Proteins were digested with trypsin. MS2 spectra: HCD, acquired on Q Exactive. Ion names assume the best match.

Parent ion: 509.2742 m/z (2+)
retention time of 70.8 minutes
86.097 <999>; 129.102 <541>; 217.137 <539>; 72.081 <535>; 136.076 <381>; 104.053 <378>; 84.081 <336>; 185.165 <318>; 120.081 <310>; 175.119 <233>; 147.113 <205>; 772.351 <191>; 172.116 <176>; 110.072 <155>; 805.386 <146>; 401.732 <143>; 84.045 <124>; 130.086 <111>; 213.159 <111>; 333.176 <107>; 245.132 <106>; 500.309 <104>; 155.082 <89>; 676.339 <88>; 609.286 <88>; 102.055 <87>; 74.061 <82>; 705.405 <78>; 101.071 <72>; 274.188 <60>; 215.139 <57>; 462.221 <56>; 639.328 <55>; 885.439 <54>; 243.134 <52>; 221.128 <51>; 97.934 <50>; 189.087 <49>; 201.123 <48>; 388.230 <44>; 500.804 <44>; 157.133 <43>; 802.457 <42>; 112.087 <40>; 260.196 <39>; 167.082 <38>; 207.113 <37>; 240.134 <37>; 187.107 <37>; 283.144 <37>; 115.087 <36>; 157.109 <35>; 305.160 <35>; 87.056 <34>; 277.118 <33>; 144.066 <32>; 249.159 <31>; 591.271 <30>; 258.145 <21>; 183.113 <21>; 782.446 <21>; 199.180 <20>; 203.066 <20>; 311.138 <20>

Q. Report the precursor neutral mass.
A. First m/z − 1.00728, then × 2: 1016.534 Da.

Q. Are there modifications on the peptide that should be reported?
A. No modification to report.

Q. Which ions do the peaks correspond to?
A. {"y(1)": 175.12, "y(2)": 274.19, "y(6)": 676.34, "y(7)": 805.39, "b(2)": 213.16, "y(1)-H2O": 157.11, "a(2)": 185.17, "V immonium": 72.08, "E-H2O immonium": 84.05, "L/I immonium": 86.10, "E immonium": 102.06, "M immonium": 104.05, "R-NH3 immonium": 112.09}

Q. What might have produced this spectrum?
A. VLEGMDVVR
Certainty: very likely, 90%
Close rivals: nothing close
Likely interfering peptide: MLYFEGEK (2+), giving y(1) 147.11, b(2) 245.13, y(3) 333.18, y(4) 462.22, y(5) 609.29, y(6) 772.35, y(7) 885.44